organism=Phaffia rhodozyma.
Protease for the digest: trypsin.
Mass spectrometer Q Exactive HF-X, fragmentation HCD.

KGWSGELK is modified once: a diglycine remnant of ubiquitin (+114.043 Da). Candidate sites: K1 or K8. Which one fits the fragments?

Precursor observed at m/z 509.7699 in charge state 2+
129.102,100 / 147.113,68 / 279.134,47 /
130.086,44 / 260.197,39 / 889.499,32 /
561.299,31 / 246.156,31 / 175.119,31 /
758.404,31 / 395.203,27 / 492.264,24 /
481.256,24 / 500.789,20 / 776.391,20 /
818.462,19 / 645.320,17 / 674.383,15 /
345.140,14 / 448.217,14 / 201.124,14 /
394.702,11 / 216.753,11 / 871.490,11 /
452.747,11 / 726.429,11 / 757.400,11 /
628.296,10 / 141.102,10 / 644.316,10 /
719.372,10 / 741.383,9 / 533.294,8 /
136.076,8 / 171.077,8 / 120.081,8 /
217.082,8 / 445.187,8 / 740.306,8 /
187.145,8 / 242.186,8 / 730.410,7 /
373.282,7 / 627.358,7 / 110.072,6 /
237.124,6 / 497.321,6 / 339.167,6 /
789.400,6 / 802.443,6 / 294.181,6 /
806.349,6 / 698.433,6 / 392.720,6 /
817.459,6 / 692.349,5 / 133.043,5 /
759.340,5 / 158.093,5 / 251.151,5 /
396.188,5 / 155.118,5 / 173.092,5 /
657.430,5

Localized to K1: K[GG]GWSGELK. The modification must be on K1, not on K8, to fit y1 at 147.113, y2 at 260.197 and y7 at 776.391.

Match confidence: 99%
Labelled peaks:
m/z 147.11: y1
m/z 260.20: y2
m/z 533.29: y5
m/z 719.37: y6
m/z 776.39: y7
m/z 759.34: b6
m/z 129.10: y1-H2O
m/z 130.09: y1-NH3
m/z 242.19: y2-H2O
Likely interfering peptide: KAC[Carbamidomethyl]NGLLLK [z=2] - y3 373.28, b6 644.32, y6 657.43, b7 757.40, y7 817.46